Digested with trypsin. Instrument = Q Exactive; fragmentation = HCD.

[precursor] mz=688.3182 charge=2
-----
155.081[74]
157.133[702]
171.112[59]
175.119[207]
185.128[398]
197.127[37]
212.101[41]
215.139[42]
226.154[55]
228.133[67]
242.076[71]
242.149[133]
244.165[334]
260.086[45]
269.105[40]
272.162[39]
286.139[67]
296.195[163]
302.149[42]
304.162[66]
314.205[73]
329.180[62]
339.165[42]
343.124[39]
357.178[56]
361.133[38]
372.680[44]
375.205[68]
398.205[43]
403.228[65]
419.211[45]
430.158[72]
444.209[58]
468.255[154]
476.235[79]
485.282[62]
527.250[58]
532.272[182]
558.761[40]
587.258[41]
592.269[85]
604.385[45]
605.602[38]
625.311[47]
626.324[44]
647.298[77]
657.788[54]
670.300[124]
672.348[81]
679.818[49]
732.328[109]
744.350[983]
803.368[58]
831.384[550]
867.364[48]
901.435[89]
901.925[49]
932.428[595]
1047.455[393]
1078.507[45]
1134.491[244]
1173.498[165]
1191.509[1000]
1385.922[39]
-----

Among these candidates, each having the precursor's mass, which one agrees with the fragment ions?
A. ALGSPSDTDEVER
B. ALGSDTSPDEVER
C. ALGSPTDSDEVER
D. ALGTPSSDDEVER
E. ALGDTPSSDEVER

It's B: ALGSDTSPDEVER.

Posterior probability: 0.99
Assignments:
157.13 a2
171.11 internal-LG
175.12 y1
185.13 b2
242.08 internal-GSD-H2O
242.15 b3
260.09 internal-GSD
286.14 internal-TSP
304.16 y2
329.18 b4
361.13 internal-GSDT
372.68 y6²⁺
403.23 y3
444.21 b5
527.25 b6-H2O
532.27 y4
587.26 y11-H2O²⁺
647.30 y5
744.35 y6
831.38 y7
932.43 y8
1047.46 y9
1134.49 y10
1173.50 y11-H2O
1191.51 y11